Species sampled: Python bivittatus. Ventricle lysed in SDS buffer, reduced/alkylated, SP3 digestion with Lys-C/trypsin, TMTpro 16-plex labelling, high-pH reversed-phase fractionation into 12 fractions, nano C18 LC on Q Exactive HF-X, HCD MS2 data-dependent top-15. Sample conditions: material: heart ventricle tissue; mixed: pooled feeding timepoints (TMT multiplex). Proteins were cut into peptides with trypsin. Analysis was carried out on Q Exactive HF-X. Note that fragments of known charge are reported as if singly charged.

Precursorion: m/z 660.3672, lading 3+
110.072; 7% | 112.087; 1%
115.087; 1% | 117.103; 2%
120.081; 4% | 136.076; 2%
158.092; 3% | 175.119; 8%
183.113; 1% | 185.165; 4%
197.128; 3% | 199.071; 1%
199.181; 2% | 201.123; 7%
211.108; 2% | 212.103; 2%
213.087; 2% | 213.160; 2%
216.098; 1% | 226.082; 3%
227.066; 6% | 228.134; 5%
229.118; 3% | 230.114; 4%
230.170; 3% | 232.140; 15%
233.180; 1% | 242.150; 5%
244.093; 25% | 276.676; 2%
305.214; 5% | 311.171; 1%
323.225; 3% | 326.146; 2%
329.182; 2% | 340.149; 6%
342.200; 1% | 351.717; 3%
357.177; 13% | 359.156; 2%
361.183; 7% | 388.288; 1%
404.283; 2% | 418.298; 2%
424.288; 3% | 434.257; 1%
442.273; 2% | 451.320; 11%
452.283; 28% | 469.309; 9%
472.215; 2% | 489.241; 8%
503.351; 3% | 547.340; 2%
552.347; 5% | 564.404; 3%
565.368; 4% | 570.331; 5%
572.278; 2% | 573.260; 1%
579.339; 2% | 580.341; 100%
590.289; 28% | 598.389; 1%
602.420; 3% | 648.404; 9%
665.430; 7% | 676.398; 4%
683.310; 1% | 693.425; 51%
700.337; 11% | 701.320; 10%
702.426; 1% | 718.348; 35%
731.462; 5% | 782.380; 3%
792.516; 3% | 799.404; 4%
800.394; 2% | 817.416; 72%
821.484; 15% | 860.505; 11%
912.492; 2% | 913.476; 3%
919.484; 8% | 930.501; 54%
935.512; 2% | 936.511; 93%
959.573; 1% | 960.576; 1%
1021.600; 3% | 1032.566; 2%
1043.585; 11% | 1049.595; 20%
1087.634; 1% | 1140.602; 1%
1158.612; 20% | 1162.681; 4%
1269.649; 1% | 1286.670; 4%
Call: (tmtpro)-FQIQDIIVQTQEGR, 0.99
Chemical formula: C81[13C]7H144N22[15N]2O27
Bonds covered: 13 of 13
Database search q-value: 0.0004
Taxon: Python bivittatus
Precursor neutral mass: 1978.080 Da
Order not fixed by the main ion series: none
Identified fragments: 112.087 (immonium R-17) | 120.081 (immonium F) | 158.092 (y1-17) | 175.119 (y1) | 185.165 (internal-IV-28) | 201.123 (internal-DI-28) | 212.103 (internal-QT-18) | 213.160 (internal-IV) | 216.098 (internal-QD-28) | 228.134 (internal-VQ) | 229.118 (internal-DI) | 230.114 (internal-QT) | 232.140 (y2) | 242.150 (internal-QI) | 244.093 (internal-QD) | 305.214 (tag ion) | 311.171 (internal-VQT-18) | 329.182 (internal-VQT) | 342.200 (internal-DII) | 357.177 (internal-IQD) | 359.156 (internal-TQE) | 361.183 (y3) | 424.288 (a1) | 452.283 (b1) | 472.215 (y4-17) | 489.241 (y4) | 552.347 (a2) | 572.278 (y5-18) | 573.260 (y5-17) | 580.341 (b2) | 590.289 (y5) | 665.430 (a3) | 676.398 (b3-17) | 693.425 (b3) | 700.337 (y6-18) | 701.320 (y6-17) | 718.348 (y6) | 799.404 (y7-18) | 800.394 (y7-17) | 817.416 (y7) | 821.484 (b4) | 912.492 (y8-18) | 913.476 (y8-17) | 919.484 (b5-17) | 930.501 (y8) | 936.511 (b5) | 1021.600 (a6) | 1032.566 (b6-17) | 1043.585 (y9) | 1049.595 (b6) | 1140.602 (y10-18) | 1158.612 (y10) | 1162.681 (b7) | 1269.649 (y11-17) | 1286.670 (y11)